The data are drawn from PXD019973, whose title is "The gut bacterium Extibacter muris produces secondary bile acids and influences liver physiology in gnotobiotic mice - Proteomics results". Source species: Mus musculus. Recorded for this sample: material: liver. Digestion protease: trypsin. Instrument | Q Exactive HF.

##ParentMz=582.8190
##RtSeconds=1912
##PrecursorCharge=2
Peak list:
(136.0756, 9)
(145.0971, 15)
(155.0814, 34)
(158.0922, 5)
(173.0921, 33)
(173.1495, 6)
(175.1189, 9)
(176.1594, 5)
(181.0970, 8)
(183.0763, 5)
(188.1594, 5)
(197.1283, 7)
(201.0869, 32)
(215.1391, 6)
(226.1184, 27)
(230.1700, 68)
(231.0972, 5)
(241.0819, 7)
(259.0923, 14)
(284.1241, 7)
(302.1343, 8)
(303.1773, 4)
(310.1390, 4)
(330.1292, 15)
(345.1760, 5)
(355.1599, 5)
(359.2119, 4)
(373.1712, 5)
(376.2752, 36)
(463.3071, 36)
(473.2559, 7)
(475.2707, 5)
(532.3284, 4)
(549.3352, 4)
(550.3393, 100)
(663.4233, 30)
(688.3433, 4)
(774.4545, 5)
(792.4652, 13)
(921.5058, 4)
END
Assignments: y1 at 376.2752, y2 at 463.3071, y3 at 550.3393, y4 at 663.4233, y5 at 792.4652, y6 at 921.5058, b2 at 173.0921, b4 at 373.1712, y3-H2O at 532.3284, y5-H2O at 774.4545, b2-H2O at 155.0814, b3-H2O at 226.1184, b4-H2O at 355.1599, a2 at 145.0971, a4 at 345.1760, internal AE-H2O at 183.0763, internal AE at 201.0869, internal EE-CO at 231.0972, internal EE-H2O at 241.0819, internal EE at 259.0923, internal TAE-H2O at 284.1241, internal TAE at 302.1343, internal AEE at 330.1292, tag ion at 230.1700
Interpretation: ATAEEISSK[+229.1629], secure, 99%
PTMs: a TMT 6/10/11-plex tag on K9
Molecular formula: C46[13C]4H86N11[15N]O19
Precursor error: -0.2 ppm
Bonds covered: 7 of 8
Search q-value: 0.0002
Protein: 2,4-dienoyl-CoA reductase [(3E)-enoyl-CoA-producing], mitochondrial (Decr1, Q9CQ62)
Residues: 98-106
Measured neutral mass: 1163.623 Da
Residues whose order the peaks leave open: A1-T2